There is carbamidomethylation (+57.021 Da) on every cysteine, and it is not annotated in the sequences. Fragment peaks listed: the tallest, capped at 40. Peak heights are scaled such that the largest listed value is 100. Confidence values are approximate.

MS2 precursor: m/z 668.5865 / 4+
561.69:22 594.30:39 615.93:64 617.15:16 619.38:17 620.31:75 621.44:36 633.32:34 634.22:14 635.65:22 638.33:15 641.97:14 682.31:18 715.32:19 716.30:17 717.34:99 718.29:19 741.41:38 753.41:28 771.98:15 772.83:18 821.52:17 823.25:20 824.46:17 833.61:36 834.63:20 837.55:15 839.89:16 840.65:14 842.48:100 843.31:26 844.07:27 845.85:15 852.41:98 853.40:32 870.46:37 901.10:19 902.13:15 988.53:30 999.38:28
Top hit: ADR(+10)ETVAVK(+8)PTENNEEEFTSK(+8)DK(+8)
Estimated confidence: 99%
Formula: C86[13C]24H177N21[15N]10O44 | Theoretical neutral mass: 2670.3074 Da | Error: +3.5 ppm | From protein: Eukaryotic translation initiation factor 5B (EIF5B, O60841) | Protein positions: 74-96 | Protein's organism: Homo sapiens
Peak assignments: y5 at 594.30, b6 at 682.31, b13 2+ at 715.32, y6 at 741.41, b7 at 753.41, b14 2+ at 772.83, y14 2+ at 842.48, b8 at 852.41, b8 iso1 at 853.40, y7 at 870.46, b9 at 988.53, y8 at 999.38

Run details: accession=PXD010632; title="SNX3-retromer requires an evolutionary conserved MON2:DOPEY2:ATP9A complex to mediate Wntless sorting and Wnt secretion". Material from Homo sapiens was analysed. SILAC-labelled (light/medium/heavy) RPE-1 cells lysed in NP40 buffer; GFP nanotrap immunoisolation; pooled beads eluted in LDS buffer; SDS-PAGE separation; LC-MS/MS on LTQ Orbitrap Velos. The sample was digested using trypsin. MS instrument: LTQ Orbitrap Velos | fragmentation: CID. The fragment scans are low resolution (about ±0.5 m/z).